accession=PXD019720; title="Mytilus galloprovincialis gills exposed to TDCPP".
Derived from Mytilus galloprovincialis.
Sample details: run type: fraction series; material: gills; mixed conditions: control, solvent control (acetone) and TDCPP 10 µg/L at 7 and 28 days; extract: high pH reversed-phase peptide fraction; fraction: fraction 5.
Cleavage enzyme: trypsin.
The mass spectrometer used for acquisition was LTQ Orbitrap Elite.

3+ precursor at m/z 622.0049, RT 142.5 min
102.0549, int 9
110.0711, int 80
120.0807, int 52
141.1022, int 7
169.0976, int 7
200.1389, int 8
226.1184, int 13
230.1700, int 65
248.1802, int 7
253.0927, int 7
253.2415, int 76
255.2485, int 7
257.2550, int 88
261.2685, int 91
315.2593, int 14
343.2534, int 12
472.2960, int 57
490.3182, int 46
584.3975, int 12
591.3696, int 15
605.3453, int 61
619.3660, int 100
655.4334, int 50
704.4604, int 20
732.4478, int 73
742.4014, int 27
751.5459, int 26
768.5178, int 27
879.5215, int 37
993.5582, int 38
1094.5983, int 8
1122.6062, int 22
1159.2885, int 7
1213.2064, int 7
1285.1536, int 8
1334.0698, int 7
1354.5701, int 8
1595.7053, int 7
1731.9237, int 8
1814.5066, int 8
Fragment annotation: 490.3182: y2 +NK[TMT6plex], 605.3453: y3 +D, 742.4014: y4 +H, 343.2534: b1 +[TMT6plex]-I, 472.2960: b2 +E, 619.3660: b3 +F, 732.4478: b4 +L, 879.5215: b5 +F, 993.5582: b6 +N, 1122.6062: b7 +E, 315.2593: a1, 591.3696: a3, 253.0927: HD internal, 102.0549: immonium E, 110.0711: immonium H, 120.0807: immonium F, 230.1700: cleaved tag
Peptide call: [TMT6plex]-IEFLFNEHDNK[TMT6plex], near certain, 99%
Mods: a TMT 6/10/11-plex tag on the N-terminus and a TMT 6/10/11-plex tag on K11
Backbone bonds with an ion: 9 of 10
Source protein: Collagen, type VI, alpha (MGAL_10B046108, A0A8B6EL31)
Residues the ladder does not order: N10-K11